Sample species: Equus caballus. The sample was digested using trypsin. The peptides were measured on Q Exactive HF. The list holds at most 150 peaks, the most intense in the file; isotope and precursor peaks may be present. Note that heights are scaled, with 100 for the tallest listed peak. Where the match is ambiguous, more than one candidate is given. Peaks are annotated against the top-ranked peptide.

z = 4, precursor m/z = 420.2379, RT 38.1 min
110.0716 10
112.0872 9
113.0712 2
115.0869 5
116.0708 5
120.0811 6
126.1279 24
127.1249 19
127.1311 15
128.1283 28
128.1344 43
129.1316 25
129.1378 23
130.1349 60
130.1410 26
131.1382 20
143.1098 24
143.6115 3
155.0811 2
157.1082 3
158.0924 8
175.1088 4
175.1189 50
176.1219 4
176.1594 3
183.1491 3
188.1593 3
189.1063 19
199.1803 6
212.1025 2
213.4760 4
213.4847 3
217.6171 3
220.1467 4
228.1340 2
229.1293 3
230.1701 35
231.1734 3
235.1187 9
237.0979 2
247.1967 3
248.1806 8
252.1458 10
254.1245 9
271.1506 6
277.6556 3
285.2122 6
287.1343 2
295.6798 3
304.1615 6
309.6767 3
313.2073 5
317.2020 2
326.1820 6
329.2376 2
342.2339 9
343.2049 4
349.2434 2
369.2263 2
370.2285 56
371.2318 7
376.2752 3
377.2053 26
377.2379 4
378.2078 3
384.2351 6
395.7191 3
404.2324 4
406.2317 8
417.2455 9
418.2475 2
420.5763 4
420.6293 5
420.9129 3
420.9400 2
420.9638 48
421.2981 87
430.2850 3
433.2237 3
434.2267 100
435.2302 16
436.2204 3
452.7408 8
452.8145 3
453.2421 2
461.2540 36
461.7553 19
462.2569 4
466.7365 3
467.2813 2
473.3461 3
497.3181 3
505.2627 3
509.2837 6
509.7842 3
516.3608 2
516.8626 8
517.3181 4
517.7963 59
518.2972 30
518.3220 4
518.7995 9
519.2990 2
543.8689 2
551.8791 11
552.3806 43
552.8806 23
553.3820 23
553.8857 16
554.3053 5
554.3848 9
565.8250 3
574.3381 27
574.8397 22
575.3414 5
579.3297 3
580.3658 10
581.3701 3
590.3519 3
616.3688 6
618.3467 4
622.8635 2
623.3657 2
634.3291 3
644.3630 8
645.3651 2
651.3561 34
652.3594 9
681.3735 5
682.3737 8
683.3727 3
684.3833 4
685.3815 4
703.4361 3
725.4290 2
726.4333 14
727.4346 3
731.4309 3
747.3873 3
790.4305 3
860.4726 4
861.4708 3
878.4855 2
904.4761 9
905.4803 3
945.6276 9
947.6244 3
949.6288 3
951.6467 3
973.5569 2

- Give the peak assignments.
  m/z 175.12: y1 +R
m/z 304.16: y2 +E
m/z 417.25: y3 +L
m/z 554.31: y4 +H
m/z 277.66: y4++
m/z 651.36: y5 +P
m/z 326.18: y5++
m/z 404.23: y6++ +R
m/z 461.25: y7++ +N
m/z 517.80: y8++ +I
m/z 574.34: y9++ +L
m/z 622.86: y10++ +P
m/z 377.21: b1 +(tmt)-M(ox)
m/z 434.23: b2 +G
m/z 644.36: b4 +PL
m/z 157.11: y1-H2O
m/z 158.09: y1-NH3
m/z 287.13: y2-NH3
m/z 634.33: y5-NH3
m/z 790.43: y6-NH3
m/z 395.72: y6-NH3++
m/z 904.48: y7-NH3
m/z 452.74: y7-NH3++
m/z 509.28: y8-NH3++
m/z 565.83: y9-NH3++
m/z 370.23: b2-CH4SO
m/z 467.28: b3-CH4SO
m/z 580.37: b4-CH4SO
m/z 406.23: a2
m/z 616.37: a4
m/z 155.08: internal GP
m/z 228.13: internal IN
m/z 235.12: internal PH
m/z 271.15: internal NR
m/z 384.24: internal INR
m/z 497.32: internal LINR
m/z 505.26: internal NRPH
m/z 110.07: imm(H)
m/z 112.09: imm(R-NH3)
m/z 230.17: cleaved tag
m/z 126.13: reporter ion
m/z 127.12: reporter ion
m/z 127.13: reporter ion
m/z 128.13: reporter ion
m/z 128.13: reporter ion
m/z 129.13: reporter ion
m/z 129.14: reporter ion
m/z 130.13: reporter ion
m/z 130.14: reporter ion
m/z 131.14: reporter ion
m/z 176.12: y1 13C
m/z 231.17: cleaved tag 13C
m/z 371.23: b2-CH4SO 13C
m/z 378.21: b1 13C
m/z 418.25: y3 13C
m/z 435.23: b2 13C
m/z 453.24: y7-NH3++ 13C
m/z 461.76: y7++ 13C
m/z 462.26: y7++ 13C2
m/z 509.78: y8-NH3++ 13C
m/z 518.30: y8++ 13C
m/z 518.80: y8++ 13C2
m/z 519.30: y8++ 13C3
m/z 574.84: y9++ 13C
m/z 575.34: y9++ 13C2
m/z 581.37: b4-CH4SO 13C
m/z 623.37: y10++ 13C
m/z 645.37: b4 13C
m/z 652.36: y5 13C
m/z 905.48: y7-NH3 13C

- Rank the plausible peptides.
  (tmt)-M(ox)GPLINRPHLER (almost certain)